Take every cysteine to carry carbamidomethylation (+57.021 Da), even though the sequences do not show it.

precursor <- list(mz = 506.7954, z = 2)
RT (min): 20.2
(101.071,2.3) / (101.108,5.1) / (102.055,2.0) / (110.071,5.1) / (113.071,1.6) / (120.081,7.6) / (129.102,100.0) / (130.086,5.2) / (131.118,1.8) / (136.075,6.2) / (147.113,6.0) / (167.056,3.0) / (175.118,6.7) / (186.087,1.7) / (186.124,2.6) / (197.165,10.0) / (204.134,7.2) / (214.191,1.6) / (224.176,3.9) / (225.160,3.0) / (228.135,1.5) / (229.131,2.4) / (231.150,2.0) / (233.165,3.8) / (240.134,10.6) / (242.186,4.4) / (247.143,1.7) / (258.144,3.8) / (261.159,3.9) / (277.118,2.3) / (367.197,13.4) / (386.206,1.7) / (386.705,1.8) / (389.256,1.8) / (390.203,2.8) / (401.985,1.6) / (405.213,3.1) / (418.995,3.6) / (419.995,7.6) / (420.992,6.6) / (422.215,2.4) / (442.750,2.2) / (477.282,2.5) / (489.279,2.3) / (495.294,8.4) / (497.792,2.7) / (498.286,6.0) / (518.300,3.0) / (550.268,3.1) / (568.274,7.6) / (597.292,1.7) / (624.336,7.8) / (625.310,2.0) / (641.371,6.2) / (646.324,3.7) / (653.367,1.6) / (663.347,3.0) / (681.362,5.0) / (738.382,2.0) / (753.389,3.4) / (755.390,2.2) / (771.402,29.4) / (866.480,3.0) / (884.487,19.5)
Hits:
1. KLFEKYGK (prob. 0.99)
Calculated mass: 1011.5753 Da
Mass error: +0.9 ppm
Explained intensity: 69%
Cleavages seen: 7 of 7
Source protein: Non-POU domain-containing octamer-binding protein (NONO, Q15233)
Residues: 92-99
Species: Homo sapiens
Interpreted peaks:
129.102	y1-H2O
771.402	y6
884.487	y7
367.197	y3
495.294	y4
624.336	y5
120.081	imm(F)
568.274	internal FEKY
204.134	y2
136.075	imm(Y)
498.286	parent-NH3(2+)
147.113	y1
130.086	y1-NH3
101.108	a1
242.186	b2
224.176	b2-H2O
753.389	y6-H2O
405.213	internal FEK
225.160	b2-NH3
518.300	b4
866.480	b7
390.203	internal LFE
497.792	parent-H2O(2+)
186.124	y2-H2O
477.282	y4-H2O
442.750	y7(2+)
102.055	imm(E)
389.256	b3
386.206	y6(2+)
214.191	a2

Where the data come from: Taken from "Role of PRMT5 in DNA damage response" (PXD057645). Sampled organism(s): Homo sapiens. The digestion used trypsin. How were the spectra acquired? On Orbitrap Exploris 240, using HCD.